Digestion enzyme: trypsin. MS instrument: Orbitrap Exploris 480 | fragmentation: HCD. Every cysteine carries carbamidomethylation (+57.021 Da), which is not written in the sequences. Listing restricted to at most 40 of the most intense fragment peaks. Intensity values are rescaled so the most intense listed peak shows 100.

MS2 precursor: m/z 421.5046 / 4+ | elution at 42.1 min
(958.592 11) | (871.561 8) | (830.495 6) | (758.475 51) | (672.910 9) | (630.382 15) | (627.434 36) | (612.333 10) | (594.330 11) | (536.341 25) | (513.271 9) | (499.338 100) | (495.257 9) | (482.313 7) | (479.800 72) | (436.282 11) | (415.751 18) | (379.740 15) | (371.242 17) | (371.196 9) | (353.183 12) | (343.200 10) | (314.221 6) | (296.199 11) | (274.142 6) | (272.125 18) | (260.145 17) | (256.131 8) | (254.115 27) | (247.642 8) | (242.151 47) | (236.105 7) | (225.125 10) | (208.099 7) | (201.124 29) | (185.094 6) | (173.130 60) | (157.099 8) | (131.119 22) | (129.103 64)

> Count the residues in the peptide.
Residues: 15.

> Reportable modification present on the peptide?
No, none to report.

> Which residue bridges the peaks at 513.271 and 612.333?
Gap: 99.062 | Match: valine (V) | Residue mass: 99.068

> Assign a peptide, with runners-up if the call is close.
  LQPSSVISIMKPVRK (99%)

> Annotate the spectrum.
y1-H2O 129.10
internal-PS-CO 157.10
internal-IS-CO 173.13
internal-PS 185.09
internal-IS 201.12
b2-NH3 225.13
b2 242.15
internal-PSS-H2O 254.12
internal-SSV-H2O 256.13
internal-MK 260.15
internal-PSS 272.13
internal-SSV 274.14
y5++ 314.22
internal-PSSV 371.20
y6++ 379.74
y7++ 436.28
y8++ 479.80
y4-NH3 482.31
b5-H2O 495.26
y4 499.34
b5 513.27
y9++ 536.34
b6-H2O 594.33
b6 612.33
y5 627.43
y12++ 672.91
y6 758.48
y7 871.56
y8 958.59

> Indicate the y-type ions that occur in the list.
y4, y5, y6, y7, y8, y9 and y12.

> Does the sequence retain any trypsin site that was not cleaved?
1, located after R14.